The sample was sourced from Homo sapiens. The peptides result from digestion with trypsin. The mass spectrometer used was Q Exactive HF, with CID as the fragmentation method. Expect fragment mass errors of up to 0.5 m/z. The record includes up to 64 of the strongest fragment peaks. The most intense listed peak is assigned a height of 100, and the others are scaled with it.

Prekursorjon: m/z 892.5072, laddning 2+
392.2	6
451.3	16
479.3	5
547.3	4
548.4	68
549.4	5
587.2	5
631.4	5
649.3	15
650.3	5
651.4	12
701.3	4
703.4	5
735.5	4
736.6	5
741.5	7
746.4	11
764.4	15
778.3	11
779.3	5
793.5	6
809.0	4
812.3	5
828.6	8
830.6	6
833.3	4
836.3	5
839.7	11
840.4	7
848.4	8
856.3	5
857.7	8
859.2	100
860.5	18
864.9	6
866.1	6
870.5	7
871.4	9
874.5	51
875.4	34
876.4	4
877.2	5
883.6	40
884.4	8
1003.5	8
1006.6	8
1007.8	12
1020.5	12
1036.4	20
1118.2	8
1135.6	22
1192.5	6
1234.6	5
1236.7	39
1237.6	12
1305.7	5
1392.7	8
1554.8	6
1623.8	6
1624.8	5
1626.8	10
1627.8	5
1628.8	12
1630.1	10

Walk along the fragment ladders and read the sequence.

The precursor ion (m/z 892.5072, charge 2+) has a neutral mass of 1783.000 Da.

y ions, from the C-terminus, starting at water plus a proton (19.018):
y1 451.3: +432.3 = K(+304.21)
y2 548.4: +97.1 = P
y3 649.3: +100.9 = T
y4 778.3: +129.0 = E
y6 1020.5: +242.2 = a gap that may be E + L/I, or N + Q (this step gives no order)
y8 1234.6: +214.1 = a gap that may be D + V, or L/I + T (this step gives no order)
y10 1392.7: +158.1 = a gap that may be A + S, or G + T (this step gives no order)
Between the last y ion and the whole peptide (MH+): 391.3 = S with the terminal +304.21

The b ladder begins at 1.007 (a proton) and is read from the N-terminus:
b1 392.2: +391.2 = S with the terminal +304.21
b2 479.3: +87.1 = S
b4 651.4: +172.1 = a gap that may be A + T, or D + G (this step gives no order)
b5 764.4: +113.0 = L/I
b7 1006.6: +242.2 = a gap that may be E + L/I, or N + Q (this step gives no order)
b8 1135.6: +129.0 = E
b9 1236.7: +101.1 = T
Last b -> MH+ - H2O (whole peptide): 529.3 = a gap that may be K(+304.21) + P (this step gives no order)

Between the cleavages of b 479.3 and y 1234.6, by the precursor mass: 71.1 = A
Between the cleavages of b 651.4 and y 1234.6, by the precursor mass: 101.0 = T

From these steps alone: [+304.2071]-SSATL<gap 242.2>ETPK[+304.2071]. L stands for leucine or isoleucine, which have the same mass.

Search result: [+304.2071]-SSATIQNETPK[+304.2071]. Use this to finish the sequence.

242.2 Da is QN, whose residues add up to 242.102.
Whole peptide: calculated 1782.997 Da, measured 1783.000.

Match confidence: 99%
Labelled peaks:
548.4,y(2)
874.5,b(6)-H2O
883.6,precursor-H2O++
1236.7,b(9)
875.4,b(6)-H2O 13C
1135.6,b(8)
451.3,y(1)
764.4,b(5)
649.3,y(3)
1237.6,b(9) 13C
651.4,b(4)
1020.5,y(6)
778.3,y(4)
746.4,b(5)-H2O
1003.5,y(6)-NH3
1392.7,y(10)
1006.6,b(7)
392.2,b(1)
1234.6,y(8)
479.3,b(2)
779.3,y(4) 13C
631.4,y(3)-H2O
650.3,y(3) 13C
549.4,y(2) 13C